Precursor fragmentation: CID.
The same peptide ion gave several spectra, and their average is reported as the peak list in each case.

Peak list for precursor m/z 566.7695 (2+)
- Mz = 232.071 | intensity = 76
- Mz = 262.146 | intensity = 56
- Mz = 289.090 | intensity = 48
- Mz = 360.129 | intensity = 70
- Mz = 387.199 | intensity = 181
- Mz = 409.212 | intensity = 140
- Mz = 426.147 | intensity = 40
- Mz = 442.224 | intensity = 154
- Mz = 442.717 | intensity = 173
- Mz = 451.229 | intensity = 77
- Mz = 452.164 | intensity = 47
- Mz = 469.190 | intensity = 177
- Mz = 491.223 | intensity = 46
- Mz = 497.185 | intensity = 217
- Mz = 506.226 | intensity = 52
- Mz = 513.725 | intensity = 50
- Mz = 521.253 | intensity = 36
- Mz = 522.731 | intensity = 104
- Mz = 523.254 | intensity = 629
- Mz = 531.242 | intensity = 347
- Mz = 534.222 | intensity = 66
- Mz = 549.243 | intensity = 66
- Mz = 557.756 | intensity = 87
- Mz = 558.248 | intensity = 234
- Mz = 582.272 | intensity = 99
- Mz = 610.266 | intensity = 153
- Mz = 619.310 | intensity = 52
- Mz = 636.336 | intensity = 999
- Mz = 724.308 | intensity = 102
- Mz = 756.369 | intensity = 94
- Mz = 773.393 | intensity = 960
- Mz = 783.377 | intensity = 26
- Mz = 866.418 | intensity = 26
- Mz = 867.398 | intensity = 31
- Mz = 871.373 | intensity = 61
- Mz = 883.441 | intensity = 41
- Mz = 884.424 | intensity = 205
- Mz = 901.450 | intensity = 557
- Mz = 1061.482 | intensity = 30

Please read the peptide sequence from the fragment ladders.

Precursor record: m/z 566.7695 | charge 2+ | neutral mass 1131.524 Da.

y ions: C-terminus first, starting mass water plus a proton (19.018):
y2 262.146: +243.128 = perhaps D + K, or R + S (order unknown)
y3 409.212: +147.066 = F
y4 523.254: +114.042 = N
y5 636.336: +113.082 = L/I
y6 773.393: +137.057 = H
y7 901.450: +128.057 = Q
y(n) 1061.482: +160.032 = perhaps C + G (order unknown)
The gap from the last y ion to the whole peptide (MH+) is 71.05, which corresponds to A

Starting from a proton (1.007), the b series reads from the N-terminus:
b2 232.071: +231.064 = perhaps C + Q (order unknown)
b3 360.129: +128.058 = Q
b4 497.185: +137.056 = H
b5 610.266: +113.081 = L/I
b6 724.308: +114.042 = N
b7 871.373: +147.065 = F
Going from the last b ion to the whole peptide (MH+ minus water): 243.15 = perhaps R + S (order unknown)

Result: A[gap 160.032]QHLNF[gap 243.128], incomplete where a mass is shown. L is written for L/I.

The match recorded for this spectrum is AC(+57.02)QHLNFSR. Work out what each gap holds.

C(+57.02) accounts for the 160.032 gap (calc. 160.031).
SR accounts for the 243.128 gap (calc. 243.133).
Calculated mass 1131.524 Da; observed 1131.524 Da.

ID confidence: 0.99
Assigned peaks:
- y2+, 262.146
- y3+, 409.212
- y4+, 523.254
- y5+, 636.336
- y6+, 773.393
- y6++, 387.199
- y7+, 901.450
- y7++, 451.229
- y8+, 1061.482
- y8++, 531.242
- b2+, 232.071
- b3+, 360.129
- b4+, 497.185
- b5+, 610.266
- b6+, 724.308
- b7+, 871.373
- y4-NH3+, 506.226
- y5-NH3+, 619.310
- y6-NH3+, 756.369
- y7-H2O+, 883.441
- y7-NH3+, 884.424
- y7-H2O++, 442.224
- y7-NH3++, 442.717
- y8-NH3++, 522.731
- a4+, 469.190
- a5+, 582.272
- p-H2O++, 557.756
- p-NH3++, 558.248
- int. C(+57.02)Q, 289.090
- int. C(+57.02)QH, 426.147